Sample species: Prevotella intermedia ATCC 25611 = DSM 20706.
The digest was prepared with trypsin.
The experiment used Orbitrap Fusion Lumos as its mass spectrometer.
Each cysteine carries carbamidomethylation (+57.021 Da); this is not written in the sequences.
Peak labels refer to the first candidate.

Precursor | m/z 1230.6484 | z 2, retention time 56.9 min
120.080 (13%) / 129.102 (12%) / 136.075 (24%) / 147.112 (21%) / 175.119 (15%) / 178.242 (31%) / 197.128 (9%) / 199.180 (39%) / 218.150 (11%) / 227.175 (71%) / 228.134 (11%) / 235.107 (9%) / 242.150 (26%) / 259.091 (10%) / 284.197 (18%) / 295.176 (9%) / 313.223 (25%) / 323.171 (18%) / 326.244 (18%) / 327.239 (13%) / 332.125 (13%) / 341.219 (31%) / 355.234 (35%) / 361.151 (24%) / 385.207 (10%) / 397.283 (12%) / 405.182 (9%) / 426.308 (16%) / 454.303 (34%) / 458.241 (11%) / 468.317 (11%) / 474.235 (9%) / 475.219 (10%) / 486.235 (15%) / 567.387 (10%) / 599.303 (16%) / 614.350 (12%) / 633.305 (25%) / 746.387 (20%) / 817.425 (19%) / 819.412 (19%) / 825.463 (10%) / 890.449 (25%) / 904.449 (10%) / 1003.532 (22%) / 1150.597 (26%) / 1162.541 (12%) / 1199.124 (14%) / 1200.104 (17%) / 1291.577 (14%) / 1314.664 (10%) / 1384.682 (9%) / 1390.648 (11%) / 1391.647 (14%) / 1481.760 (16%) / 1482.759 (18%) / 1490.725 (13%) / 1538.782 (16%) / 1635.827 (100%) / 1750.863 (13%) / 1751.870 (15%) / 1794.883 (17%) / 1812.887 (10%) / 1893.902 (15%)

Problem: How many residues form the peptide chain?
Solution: Residue count: 23.

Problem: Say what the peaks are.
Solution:
120.08  immonium F
129.10  y1-18
136.08  immonium Y
147.11  y1
199.18  a2
227.18  b2
242.15  IAG internal
323.17  PGPA internal
327.24  y3-18
355.23  IIAG internal
468.32  b5
486.24  PGPAY internal
633.31  PGPAYF internal
819.41  y7
825.46  b8
890.45  y8
1003.53  y9
1150.60  y10
1384.68  y12
1481.76  y13
1482.76  y13+i
1538.78  y14
1635.83  y15
1750.86  y16
1751.87  y16+i

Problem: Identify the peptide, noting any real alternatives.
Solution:
#1 IIIAGLEDPGPAYFIASEEEVVK (prob. 98%)

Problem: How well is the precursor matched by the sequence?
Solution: m/z calculated: 1230.6491. Resulting error: -0.5 ppm.